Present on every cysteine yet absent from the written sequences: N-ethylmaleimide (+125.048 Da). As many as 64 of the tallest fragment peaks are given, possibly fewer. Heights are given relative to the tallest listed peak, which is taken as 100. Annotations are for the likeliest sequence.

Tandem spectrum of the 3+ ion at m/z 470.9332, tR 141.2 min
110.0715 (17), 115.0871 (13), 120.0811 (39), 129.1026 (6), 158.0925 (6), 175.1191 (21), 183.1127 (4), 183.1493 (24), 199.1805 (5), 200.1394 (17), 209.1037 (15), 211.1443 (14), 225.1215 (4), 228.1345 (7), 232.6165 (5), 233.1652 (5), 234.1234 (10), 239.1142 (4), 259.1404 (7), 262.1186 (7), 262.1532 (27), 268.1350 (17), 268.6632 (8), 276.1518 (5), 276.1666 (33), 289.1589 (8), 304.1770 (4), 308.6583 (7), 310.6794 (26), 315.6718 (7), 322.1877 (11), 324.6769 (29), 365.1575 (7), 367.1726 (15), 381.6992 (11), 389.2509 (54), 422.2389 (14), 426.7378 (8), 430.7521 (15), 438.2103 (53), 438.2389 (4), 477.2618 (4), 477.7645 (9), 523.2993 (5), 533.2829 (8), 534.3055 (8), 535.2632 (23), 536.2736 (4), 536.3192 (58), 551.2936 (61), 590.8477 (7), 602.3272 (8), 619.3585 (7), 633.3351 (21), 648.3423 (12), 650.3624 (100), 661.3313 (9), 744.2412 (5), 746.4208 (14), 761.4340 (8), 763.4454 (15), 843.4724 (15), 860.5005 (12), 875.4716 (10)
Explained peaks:
175.12	y1+ +R
276.17	y2+ +T
389.25	y3+ +L
536.32	y4+ +F
268.66	y4++
650.36	y5+ +N
763.45	y6+ +L
860.50	y7+ +P
430.75	y7++
367.17	b3+ +TQH
438.21	b4+ +A
551.29	b5+ +I
276.15	b5++
648.34	b6+ +P
324.68	b6++
761.43	b7+ +L
875.47	b8+ +N
438.24	b8++
158.09	y1-NH3+
259.14	y2-NH3+
633.34	y5-NH3+
746.42	y6-NH3+
843.47	y7-NH3+
422.24	y7-NH3++
533.28	b5-H2O+
315.67	b6-H2O++
523.30	a5+
183.15	internal IP-CO
200.14	internal LN-CO
209.10	internal HA
211.14	internal IP
228.13	internal LN
234.12	internal NF-CO
262.12	internal NF
322.19	internal HAI
110.07	imm H
120.08	imm F
Leading candidate: TQHAIPLNFLTR
Estimated probability: 99%
Modifications: none
Calculated mass: 1409.7779 Da
Error: -0.1 ppm
Matched intensity: 76%
Backbone bonds with an ion: 9 of 11
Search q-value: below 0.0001
Source protein: Condensin complex subunit 1 (Cap-D2, Q9VAJ1)
Protein's organism: Drosophila melanogaster
Precursor neutral mass: 1409.778 Da

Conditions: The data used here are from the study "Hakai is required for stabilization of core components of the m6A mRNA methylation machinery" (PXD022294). In terms of species, the sample is from Drosophila melanogaster. Sample details: strain: S2R+; material: cells; genotype: control knockdown (lacZ dsRNA). Proteins were digested with trypsin. Recorded with HCD fragmentation (instrument: Q Exactive Plus).